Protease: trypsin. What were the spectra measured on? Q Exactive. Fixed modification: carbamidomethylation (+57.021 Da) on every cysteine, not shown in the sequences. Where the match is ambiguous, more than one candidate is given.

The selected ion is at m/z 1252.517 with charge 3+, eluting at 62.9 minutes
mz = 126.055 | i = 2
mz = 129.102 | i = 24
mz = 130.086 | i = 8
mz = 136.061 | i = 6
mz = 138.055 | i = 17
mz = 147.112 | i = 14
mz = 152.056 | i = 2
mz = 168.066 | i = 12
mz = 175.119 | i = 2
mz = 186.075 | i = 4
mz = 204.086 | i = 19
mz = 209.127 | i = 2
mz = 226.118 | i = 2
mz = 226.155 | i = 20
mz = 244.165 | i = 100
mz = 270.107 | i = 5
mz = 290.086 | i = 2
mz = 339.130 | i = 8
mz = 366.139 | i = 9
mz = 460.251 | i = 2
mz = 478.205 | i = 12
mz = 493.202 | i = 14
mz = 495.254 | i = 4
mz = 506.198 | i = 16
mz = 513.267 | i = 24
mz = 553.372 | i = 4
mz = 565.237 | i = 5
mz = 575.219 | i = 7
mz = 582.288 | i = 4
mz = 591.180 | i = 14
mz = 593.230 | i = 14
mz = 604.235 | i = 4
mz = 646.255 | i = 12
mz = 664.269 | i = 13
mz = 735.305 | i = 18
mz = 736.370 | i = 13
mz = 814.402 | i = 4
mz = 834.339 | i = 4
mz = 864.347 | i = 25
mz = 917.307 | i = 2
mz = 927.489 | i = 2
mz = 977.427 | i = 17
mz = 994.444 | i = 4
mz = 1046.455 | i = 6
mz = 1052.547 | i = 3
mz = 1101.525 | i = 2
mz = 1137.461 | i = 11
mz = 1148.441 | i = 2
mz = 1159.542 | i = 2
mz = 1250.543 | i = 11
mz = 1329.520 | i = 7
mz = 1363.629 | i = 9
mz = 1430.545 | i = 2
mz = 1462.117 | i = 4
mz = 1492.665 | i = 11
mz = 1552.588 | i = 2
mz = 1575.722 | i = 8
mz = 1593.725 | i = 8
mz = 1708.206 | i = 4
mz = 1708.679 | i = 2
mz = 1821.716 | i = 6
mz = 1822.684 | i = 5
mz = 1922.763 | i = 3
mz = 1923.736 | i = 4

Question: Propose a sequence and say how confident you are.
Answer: [Gln->pyro-Glu]-QQEHSAAELCLLETPSDITCHMEEEPGS[Phospho]PGDPK
Est. probability: 0.99
Other candidates: nothing close

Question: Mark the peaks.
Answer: y2 = 244.165 | b8 = 864.347 | y5 = 513.267 | y1-H2O = 129.102 | y2-H2O = 226.155 | b7 = 735.305 | b9 = 977.427 | b4 = 506.198 | y1 = 147.112 | b5 = 593.230 | PGS[Phospho]PGD internal = 591.180 | b6 = 664.269 | b6-H2O = 646.255 | a4 = 478.205 | b13 = 1492.665 | b11 = 1250.543 | b10 = 1137.461 | b12 = 1363.629 | b14 = 1593.725 | y1-NH3 = 130.086 | b5-H2O = 575.219 | a5 = 565.237 | PGD internal = 270.107 | y8 = 834.339 | y10-H3PO4 = 994.444 | y6-H3PO4 = 582.288 | y5-H2O = 495.254

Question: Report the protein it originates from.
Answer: Chromatin assembly factor 1 subunit A (Chaf1a, Q9QWF0), residues 146 to 178.